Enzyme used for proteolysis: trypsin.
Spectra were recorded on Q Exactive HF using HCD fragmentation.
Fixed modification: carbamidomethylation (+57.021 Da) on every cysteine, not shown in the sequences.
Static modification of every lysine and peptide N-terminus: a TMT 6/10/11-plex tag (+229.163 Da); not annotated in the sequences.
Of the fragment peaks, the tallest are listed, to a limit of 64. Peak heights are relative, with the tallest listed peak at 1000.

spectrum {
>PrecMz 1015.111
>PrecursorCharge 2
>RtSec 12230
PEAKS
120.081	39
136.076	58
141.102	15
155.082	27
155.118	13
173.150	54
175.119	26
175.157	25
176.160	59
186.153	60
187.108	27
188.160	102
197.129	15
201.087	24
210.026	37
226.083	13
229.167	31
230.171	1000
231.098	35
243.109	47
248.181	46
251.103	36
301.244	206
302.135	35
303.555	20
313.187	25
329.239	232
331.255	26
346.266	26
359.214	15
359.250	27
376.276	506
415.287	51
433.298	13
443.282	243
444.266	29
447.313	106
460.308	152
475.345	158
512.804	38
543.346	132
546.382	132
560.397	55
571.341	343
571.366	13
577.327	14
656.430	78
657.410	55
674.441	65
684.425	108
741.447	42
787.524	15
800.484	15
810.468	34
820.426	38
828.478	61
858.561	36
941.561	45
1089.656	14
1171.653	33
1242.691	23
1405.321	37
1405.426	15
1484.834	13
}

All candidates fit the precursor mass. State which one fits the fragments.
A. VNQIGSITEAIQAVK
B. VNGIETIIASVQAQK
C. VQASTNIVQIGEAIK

Option A, VNQIGSITEAIQAVK. Count the b and y ions that match: 15 for A, 3 for B and 4 for C.

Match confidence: 99%
Ion assignments: intact tag (230.17), y1 (376.28), b3 (571.34), b2 (443.28), b1 (329.24), a1 (301.24), y2 (475.35), y3 (546.38), a3 (543.35), b4 (684.43), y4-H2O (656.43), y4 (674.44), b6 (828.48), y4-NH3 (657.41), a2 (415.29), int(NQ) (243.11), b7 (941.56), b5 (741.45), y6 (858.56), int(TEA) (302.14), int(TE) (231.10), b6-H2O (810.47), b9 (1171.65), y1-NH3 (359.25), int(AIQ) (313.19), int(EA) (201.09), b10 (1242.69), y5 (787.52), a6 (800.48)